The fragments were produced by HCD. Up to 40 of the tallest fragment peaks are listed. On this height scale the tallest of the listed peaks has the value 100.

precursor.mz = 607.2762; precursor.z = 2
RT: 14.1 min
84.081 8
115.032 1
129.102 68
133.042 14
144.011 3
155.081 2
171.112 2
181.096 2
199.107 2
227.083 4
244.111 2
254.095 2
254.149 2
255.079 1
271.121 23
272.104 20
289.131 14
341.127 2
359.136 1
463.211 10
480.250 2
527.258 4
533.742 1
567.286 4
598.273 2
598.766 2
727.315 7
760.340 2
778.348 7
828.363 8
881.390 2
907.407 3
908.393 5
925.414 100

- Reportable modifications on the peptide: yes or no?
  Yes, the peptide carries carbamidomethylation on C1 and carbamidomethylation on C5.

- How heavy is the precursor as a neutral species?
  1212.538 Da, i.e. (m/z − 1.00728) × 2.

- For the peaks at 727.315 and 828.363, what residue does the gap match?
  The peaks are 101.048 apart, matching threonine (T) with residue mass 101.048.

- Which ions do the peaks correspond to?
  y4 480.250
y5 +S 567.286
y6 +C[Carbamidomethyl] 727.315
y7 +T 828.363
y8 +P 925.414
y8++ 463.211
y9++ +K 527.258
b2 +C[Carbamidomethyl]K 289.131
y8-H2O 907.407
y8-NH3 908.393
b2-H2O 271.121
b2-NH3 272.104
b6-NH3++ 359.136
a1 133.042
precursor-H2O++ 598.273
internal PT-CO 171.112
internal PT-H2O 181.096
internal PT 199.107
imm. K-NH3 84.081

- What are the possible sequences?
  C[Carbamidomethyl]KPTC[Carbamidomethyl]SGTRF
Estimated confidence: 99%

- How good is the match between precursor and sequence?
  Theory gives m/z 607.2763; the error is then -0.1 ppm.

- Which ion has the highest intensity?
  Ion: y8. m/z: 925.414. Corresponds to the last 8 residues (PTCSGTRF), charge 1+.